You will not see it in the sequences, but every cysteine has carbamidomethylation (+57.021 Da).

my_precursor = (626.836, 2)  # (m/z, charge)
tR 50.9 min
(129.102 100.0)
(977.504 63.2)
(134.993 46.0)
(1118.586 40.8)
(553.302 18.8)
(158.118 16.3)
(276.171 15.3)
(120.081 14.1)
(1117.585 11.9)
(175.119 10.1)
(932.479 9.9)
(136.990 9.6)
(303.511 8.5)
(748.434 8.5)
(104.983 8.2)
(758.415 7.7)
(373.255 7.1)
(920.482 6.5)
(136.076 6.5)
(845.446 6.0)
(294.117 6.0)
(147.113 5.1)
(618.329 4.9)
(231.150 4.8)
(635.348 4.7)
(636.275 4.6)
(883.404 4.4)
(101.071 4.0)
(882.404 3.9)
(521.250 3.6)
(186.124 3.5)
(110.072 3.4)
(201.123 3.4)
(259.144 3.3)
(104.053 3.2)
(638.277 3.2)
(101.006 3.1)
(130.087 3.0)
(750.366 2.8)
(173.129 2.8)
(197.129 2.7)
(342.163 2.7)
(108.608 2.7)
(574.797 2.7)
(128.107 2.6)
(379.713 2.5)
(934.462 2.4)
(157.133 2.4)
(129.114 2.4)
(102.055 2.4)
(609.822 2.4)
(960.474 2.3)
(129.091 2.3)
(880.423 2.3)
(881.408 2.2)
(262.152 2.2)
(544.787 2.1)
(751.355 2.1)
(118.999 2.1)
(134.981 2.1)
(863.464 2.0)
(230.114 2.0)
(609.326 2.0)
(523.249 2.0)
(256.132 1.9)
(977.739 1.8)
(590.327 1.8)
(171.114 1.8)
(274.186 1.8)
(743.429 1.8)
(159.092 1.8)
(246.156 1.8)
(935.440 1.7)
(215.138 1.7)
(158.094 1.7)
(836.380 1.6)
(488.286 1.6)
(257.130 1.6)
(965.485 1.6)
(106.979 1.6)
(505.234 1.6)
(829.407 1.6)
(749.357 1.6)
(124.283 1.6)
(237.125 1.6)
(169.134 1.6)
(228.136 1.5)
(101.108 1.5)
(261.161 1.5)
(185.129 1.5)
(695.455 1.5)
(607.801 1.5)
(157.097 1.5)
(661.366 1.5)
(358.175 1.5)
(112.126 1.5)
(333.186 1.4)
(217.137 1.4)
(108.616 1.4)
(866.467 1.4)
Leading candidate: FKGGDLFDVVR
Estimated confidence: confident, 99%
Could also be: none
Modified residues: none | Theoretical neutral mass: 1251.6612 Da | Share of listed intensity explained: 31% | Bond coverage: 10 of 10 | Protein match: Pitrilysin family protein (KB449_14310, A0ABT6TH27) | Protein positions: 385-395 | Stretches of unproven order: none
Assigned peaks: 977.504 [y_9], 553.302 [y_10^2+], 276.171 [b_2], 120.081 [F immonium], 175.119 [y_1], 748.434 [y_6], 373.255 [y_3], 920.482 [y_8], 845.446 [y_7-H2O], 618.329 [b_6], 635.348 [y_5], 259.144 [b_2-NH3], 129.114 [R immonium], 960.474 [y_9-NH3], 880.423 [b_8], 544.787 [y_10-NH3^2+], 863.464 [y_7], 590.327 [a_6], 274.186 [y_2], 158.094 [y_1-NH3], 488.286 [y_4], 505.234 [b_5], 101.108 [K immonium], 333.186 [b_3]

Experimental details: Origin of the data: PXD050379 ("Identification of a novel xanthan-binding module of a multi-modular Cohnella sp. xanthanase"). This sample is of Cohnella sp. origin. Experimental condition: strain: 56 VKM B-36720; genome: JAZDQE000000000; material: culture supernatant (secretome); extract: in-gel tryptic digest. Digestion: trypsin. MS instrument: Q Exactive HF | fragmentation: HCD.